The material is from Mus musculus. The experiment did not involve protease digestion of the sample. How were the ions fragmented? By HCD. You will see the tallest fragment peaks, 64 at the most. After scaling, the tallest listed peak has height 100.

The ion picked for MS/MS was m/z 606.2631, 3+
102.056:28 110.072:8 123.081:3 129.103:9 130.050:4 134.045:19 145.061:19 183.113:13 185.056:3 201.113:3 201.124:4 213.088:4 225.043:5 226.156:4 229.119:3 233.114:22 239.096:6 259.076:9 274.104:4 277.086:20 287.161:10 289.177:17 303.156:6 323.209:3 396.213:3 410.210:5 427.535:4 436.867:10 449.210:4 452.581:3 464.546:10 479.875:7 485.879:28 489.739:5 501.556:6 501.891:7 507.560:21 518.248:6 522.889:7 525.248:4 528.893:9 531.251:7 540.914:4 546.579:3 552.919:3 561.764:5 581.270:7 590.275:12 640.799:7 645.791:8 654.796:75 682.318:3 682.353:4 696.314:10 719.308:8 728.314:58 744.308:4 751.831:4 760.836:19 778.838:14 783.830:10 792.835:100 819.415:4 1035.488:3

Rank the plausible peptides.
PPKGSSQHTDSGEM[Oxidation]EVD
Probability: 0.99
Other contenders: none in contention

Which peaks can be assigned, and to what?
  792.835 b15++
  654.796 b13++
  728.314 b14++
  102.056 E immonium
  233.114 y2+
  277.086 EM[Oxidation] internal
  134.045 y1+
  145.061 GS internal
  590.275 b12++
  783.830 b15-H2O++
  259.076 EM[Oxidation]-H2O internal
  110.072 H immonium
  719.308 b14-H2O++
  645.791 b13-H2O++
  581.270 b12-H2O++
  518.248 b10++
  561.764 b11++
  410.210 b8++
  201.124 EV-CO internal
  226.156 PK internal
  819.415 b8+
  274.104 SGE internal
  682.353 b7+
  323.209 b3+
  1035.488 b10+
  229.119 EV internal

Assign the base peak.
The peak at m/z 792.835 is b15++: the first 15 residues (PPKGSSQHTDSGEME), charge 2+.

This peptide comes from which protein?
Heat shock 70 kDa protein 4L (Hspa4l, P48722), residues 822 to 838.